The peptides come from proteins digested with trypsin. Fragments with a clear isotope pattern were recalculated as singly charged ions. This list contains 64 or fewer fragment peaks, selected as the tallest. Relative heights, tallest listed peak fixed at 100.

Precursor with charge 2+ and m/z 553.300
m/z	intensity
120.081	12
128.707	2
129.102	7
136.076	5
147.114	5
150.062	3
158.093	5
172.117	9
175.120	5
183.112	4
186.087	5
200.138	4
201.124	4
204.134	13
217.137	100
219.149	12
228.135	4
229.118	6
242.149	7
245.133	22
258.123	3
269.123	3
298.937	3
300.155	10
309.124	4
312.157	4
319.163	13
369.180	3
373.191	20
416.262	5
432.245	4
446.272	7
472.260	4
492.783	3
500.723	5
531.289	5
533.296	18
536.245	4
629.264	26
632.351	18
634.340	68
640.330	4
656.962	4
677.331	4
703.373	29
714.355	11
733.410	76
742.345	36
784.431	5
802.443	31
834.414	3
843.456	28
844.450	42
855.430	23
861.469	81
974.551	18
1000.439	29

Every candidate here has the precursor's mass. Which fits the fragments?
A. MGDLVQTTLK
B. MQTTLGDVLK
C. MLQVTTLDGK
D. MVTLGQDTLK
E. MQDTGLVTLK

Answer: C
Matched b and y fragment ions: 2 for A, 2 for B, 12 for C, 2 for D and 2 for E.

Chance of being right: 99%
Fragment annotation: 129.10 [y1-H2O], 147.11 [y1], 183.11 [int VT-H2O], 200.14 [int QV-CO], 201.12 [int VT], 204.13 [y2], 217.14 [a2], 228.14 [int QV], 229.12 [int LD], 242.15 [int LQ], 245.13 [b2], 319.16 [y3], 373.19 [b3], 432.25 [y4], 472.26 [b4], 533.30 [y5], 634.34 [y6], 733.41 [y7], 843.46 [y8-H2O], 844.45 [y8-NH3], 861.47 [y8], 974.55 [y9]